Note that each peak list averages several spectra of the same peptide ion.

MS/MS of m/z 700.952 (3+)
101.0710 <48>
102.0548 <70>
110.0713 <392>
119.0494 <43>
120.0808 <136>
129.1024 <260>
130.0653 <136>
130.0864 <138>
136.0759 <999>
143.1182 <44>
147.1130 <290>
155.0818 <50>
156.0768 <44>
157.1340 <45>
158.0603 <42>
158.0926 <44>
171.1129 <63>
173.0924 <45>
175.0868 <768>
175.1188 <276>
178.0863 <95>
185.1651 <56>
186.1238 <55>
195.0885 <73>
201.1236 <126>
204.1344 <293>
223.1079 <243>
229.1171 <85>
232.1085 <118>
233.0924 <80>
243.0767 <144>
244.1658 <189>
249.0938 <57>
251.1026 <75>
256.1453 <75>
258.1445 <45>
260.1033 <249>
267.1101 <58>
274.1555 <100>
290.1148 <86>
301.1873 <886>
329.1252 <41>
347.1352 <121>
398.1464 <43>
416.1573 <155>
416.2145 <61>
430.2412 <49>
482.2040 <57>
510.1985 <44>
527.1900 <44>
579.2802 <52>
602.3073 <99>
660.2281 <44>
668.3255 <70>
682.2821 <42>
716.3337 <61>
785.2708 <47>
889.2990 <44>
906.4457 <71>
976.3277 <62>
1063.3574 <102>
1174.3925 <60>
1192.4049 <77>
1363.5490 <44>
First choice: Y(ox)SGWVESSDNDEHYDPGK - probable, 90%
PTMs: oxidation on Y1
Peak identities: 136.0759 = imm(Y) | 301.1873 = y3 | 110.0713 = imm(H) | 204.1344 = y2 | 147.1130 = y1 | 129.1024 = y1-18 | 416.1573 = int. HYD | 130.0864 = y1-17 | 102.0548 = imm(E) | 416.2145 = y4 | 716.3337 = y6 | 482.2040 = a4 | 186.1238 = y2-18 | 579.2802 = y5 | 1363.5490 = y12 | 510.1985 = b4

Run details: In terms of species, the sample is from Escherichia coli. Fragmentation: HCD.